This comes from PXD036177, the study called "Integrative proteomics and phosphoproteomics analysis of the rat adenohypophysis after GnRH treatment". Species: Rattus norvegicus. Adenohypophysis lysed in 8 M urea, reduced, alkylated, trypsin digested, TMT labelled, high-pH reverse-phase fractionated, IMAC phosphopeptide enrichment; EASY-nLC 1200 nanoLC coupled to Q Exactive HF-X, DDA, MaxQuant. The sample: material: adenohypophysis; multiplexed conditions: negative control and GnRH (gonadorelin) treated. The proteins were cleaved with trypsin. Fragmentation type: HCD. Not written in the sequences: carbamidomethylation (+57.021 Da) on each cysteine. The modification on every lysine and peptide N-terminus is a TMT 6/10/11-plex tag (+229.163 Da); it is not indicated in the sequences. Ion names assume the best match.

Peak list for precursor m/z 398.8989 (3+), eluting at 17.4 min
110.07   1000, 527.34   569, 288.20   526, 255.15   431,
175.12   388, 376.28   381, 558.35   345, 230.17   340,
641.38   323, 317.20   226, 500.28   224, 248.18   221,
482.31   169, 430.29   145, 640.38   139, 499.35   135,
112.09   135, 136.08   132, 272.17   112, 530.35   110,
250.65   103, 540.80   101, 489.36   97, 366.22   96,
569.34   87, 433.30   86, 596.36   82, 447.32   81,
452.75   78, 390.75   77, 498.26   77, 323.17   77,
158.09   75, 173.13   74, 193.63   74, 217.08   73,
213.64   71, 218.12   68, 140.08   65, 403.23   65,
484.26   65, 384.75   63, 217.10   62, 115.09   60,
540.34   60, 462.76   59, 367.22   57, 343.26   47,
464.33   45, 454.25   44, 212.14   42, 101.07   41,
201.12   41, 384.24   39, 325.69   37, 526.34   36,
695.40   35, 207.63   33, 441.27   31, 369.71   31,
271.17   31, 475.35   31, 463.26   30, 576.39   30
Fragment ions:
m/z 101.07: Imm-Q
m/z 110.07: Imm-H
m/z 112.09: Imm-R-NH3
m/z 158.09: y1-NH3
m/z 175.12: y1
m/z 230.17: cleaved tag
m/z 250.65: y4²⁺
m/z 271.17: y2-NH3
m/z 288.20: y2
m/z 343.26: b1
m/z 403.23: y3
m/z 430.29: b2
m/z 500.28: y4
m/z 530.35: a3
m/z 540.34: b3-H2O
m/z 558.35: b3
m/z 695.40: b4
Likeliest peptide: LSQHPDIR (99%)
Mods: only the fixed ones
Monoisotopic mass: 1193.6720 Da
Precursor error: +2.4 ppm
Share of listed intensity explained: 42%
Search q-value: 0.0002